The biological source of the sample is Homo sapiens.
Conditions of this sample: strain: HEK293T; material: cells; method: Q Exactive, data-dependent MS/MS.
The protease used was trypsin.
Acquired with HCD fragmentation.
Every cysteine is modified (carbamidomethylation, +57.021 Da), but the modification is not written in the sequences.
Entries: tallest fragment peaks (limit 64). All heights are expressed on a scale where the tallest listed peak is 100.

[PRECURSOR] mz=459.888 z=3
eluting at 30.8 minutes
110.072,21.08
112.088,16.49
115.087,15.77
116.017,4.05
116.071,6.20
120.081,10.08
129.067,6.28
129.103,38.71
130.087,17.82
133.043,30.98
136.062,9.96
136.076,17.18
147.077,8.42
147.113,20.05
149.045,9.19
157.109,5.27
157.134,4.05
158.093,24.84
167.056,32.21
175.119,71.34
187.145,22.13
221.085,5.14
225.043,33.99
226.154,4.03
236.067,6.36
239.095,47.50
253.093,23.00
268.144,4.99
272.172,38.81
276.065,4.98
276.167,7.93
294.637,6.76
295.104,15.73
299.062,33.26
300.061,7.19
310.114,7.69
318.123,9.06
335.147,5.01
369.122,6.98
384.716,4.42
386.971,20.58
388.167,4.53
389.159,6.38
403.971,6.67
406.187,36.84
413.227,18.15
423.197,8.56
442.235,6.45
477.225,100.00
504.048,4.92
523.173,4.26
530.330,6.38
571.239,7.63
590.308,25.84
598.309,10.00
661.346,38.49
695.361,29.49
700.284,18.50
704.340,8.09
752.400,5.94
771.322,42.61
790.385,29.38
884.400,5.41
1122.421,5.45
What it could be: {"RCRDEAIAACR": "confident"}
Modified residues: only the fixed ones
Molecular formula: C52H92N22O18S2
Explained intensity: 43%
Source protein: Methionine aminopeptidase 1D, mitochondrial (METAP1D, Q6UB28)
Order not fixed by the main ion series: R1-D4
Fragment matches:
110.072,21.08 [n/a]
112.088,16.49 [imm. R-NH3]
115.087,15.77 [n/a]
116.017,4.05 [n/a]
116.071,6.20 [n/a]
120.081,10.08 [n/a]
129.067,6.28 [n/a]
129.103,38.71 [n/a]
130.087,17.82 [n/a]
133.043,30.98 [imm. C(cam)]
136.062,9.96 [n/a]
136.076,17.18 [n/a]
147.077,8.42 [n/a]
147.113,20.05 [n/a]
149.045,9.19 [n/a]
157.109,5.27 [y1-H2O]
157.134,4.05 [n/a]
158.093,24.84 [y1-NH3]
167.056,32.21 [n/a]
175.119,71.34 [y1]
187.145,22.13 [n/a]
221.085,5.14 [n/a]
225.043,33.99 [n/a]
226.154,4.03 [n/a]
236.067,6.36 [n/a]
239.095,47.50 [n/a]
253.093,23.00 [n/a]
268.144,4.99 [n/a]
272.172,38.81 [n/a]
276.065,4.98 [n/a]
276.167,7.93 [n/a]
294.637,6.76 [b4++]
295.104,15.73 [n/a]
299.062,33.26 [n/a]
300.061,7.19 [n/a]
310.114,7.69 [n/a]
318.123,9.06 [y2-NH3]
335.147,5.01 [y2]
369.122,6.98 [n/a]
384.716,4.42 [n/a]
386.971,20.58 [n/a]
388.167,4.53 [n/a]
389.159,6.38 [y3-NH3]
403.971,6.67 [n/a]
406.187,36.84 [y3]
413.227,18.15 [n/a]
423.197,8.56 [n/a]
442.235,6.45 [n/a]
477.225,100.00 [y4]
504.048,4.92 [n/a]
523.173,4.26 [n/a]
530.330,6.38 [n/a]
571.239,7.63 [b4-NH3]
590.308,25.84 [y5]
598.309,10.00 [n/a]
661.346,38.49 [y6]
695.361,29.49 [n/a]
700.284,18.50 [b5-NH3]
704.340,8.09 [n/a]
752.400,5.94 [n/a]
771.322,42.61 [b6-NH3]
790.385,29.38 [y7]
884.400,5.41 [b7-NH3]
1122.421,5.45 [n/a]